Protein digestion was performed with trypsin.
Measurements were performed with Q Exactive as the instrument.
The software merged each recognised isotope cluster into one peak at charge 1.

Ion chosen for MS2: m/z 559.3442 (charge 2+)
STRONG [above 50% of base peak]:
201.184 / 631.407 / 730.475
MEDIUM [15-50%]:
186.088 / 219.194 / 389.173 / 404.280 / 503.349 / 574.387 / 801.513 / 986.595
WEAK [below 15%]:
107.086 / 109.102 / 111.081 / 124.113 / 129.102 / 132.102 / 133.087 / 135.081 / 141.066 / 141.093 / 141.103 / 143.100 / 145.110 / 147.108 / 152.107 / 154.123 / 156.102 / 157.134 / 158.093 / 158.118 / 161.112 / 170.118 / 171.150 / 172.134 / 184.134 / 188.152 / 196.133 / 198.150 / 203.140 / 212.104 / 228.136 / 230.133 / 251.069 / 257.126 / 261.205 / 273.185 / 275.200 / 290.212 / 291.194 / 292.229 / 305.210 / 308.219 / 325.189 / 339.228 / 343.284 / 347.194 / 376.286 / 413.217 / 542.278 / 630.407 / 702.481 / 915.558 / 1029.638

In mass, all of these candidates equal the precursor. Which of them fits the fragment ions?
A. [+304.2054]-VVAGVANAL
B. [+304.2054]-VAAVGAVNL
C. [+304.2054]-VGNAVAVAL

[+304.2054]-VVAGVANAL, option A. Matching b and y ions: 10 for A, 3 for B and 5 for C.

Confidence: 0.99
Marked peaks: y_1+ (132.102); int AN-CO (158.093); int AN (186.088); y_2+ (203.140); int VAG (228.136); int ANA (257.126); a_1+ (376.286); b_1+ (404.280); b_2+ (503.349); b_3+ (574.387); b_4+ (631.407); a_5+ (702.481); b_5+ (730.475); b_6+ (801.513); b_7+ (915.558); b_8+ (986.595)